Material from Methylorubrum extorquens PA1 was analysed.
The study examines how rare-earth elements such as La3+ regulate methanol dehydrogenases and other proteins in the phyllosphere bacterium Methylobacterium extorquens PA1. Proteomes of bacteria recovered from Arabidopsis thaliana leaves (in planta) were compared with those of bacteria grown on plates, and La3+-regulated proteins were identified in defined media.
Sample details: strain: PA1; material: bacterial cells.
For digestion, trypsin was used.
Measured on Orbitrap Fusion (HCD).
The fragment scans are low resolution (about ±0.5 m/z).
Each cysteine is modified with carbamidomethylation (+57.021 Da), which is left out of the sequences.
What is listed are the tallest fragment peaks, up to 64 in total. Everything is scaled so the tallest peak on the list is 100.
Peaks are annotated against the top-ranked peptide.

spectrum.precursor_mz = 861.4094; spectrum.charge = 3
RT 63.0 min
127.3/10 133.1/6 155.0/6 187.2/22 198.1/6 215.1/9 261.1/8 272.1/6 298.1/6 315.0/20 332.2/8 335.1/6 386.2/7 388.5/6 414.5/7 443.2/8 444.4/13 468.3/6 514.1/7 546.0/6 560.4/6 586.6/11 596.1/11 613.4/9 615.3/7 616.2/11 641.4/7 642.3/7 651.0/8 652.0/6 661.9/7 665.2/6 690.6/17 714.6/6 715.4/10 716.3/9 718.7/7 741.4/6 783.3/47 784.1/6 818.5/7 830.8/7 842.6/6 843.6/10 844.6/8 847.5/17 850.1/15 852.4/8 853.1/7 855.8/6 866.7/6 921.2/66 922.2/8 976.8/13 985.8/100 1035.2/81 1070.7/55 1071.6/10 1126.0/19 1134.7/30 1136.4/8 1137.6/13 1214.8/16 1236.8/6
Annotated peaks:
  127.3 a2
  155.0 b2
  315.0 b3
  443.2 b4
  444.4 y3
  514.1 b5
  560.4 y9(2+)
  596.1 b6-NH3
  613.4 b6
  641.4 y5-NH3
  651.0 b12(2+)
  690.6 y11(2+) or y17(3+)
  741.4 y6-H2O
  783.3 y13(2+) or b14(2+)
  847.5 y14(2+)
  921.2 y15(2+)
  976.8 y16-H2O(2+)
  985.8 y16(2+)
  1035.2 y17(2+)
  1070.7 y18(2+)
  1134.7 y19(2+)
  1214.8 y20(2+)
Peptide candidates:
#1 GPCQAVEFEGQPYTVCTVDLRR | near certain, 99%
Molecular formula: C110H172N32O36S2 | Calculated mass: 2581.2053 Da | Intensity explained: 61% | Backbone bonds with an ion: 10 of 21 | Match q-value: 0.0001 | Precursor neutral mass: 2581.206 Da